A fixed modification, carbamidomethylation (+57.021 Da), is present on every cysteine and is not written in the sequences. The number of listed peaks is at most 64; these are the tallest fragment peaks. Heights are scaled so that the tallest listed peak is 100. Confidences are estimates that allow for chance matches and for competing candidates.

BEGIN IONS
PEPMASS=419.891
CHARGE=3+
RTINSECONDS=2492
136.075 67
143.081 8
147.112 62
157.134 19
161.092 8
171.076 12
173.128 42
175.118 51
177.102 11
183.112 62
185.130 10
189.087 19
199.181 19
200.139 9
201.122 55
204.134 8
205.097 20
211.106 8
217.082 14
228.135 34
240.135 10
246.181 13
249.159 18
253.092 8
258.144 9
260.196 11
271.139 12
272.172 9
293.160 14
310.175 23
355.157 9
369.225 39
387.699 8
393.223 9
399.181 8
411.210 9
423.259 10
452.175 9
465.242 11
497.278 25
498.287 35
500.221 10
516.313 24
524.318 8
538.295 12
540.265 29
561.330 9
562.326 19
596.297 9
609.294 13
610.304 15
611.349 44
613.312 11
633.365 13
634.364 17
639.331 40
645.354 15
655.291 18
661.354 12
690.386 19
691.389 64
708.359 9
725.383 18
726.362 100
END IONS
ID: TFHNLEGNVVK (high, 90%)
Modifications: none | Calculated monoisotopic mass: 1256.6513 Da | Share of listed intensity explained: 13% | Bonds covered: 6 of 10 | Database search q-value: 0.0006 | Residues the ladder does not order: T1-N4, G7-N8
Interpreted peaks:
* 147.112 = y(1)
* 173.128 = y(3)^2
* 246.181 = y(2)
* 500.221 = b(4)
* 516.313 = y(5)
* 613.312 = b(5)
* 645.354 = y(6)

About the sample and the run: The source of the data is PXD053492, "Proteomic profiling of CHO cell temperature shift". Material from Cricetulus griseus was analysed. The study asks how lowering culture temperature changes the proteome of a monoclonal antibody-producing CHO-K1 cell line. Shake-flask cultures were grown at 37 °C, and after 48 h some flasks were shifted to 31 °C while the others stayed at 37 °C. Cells were sampled for label-free LC-MS/MS proteomics. Conditions of this sample: strain: CHO-K1 (monoclonal antibody producing); material: cells; medium: SFM-II; treatment: temperature shift to 31 °C. For digestion, trypsin was used. The fragmentation method was HCD, and the measurements were made on Orbitrap Eclipse.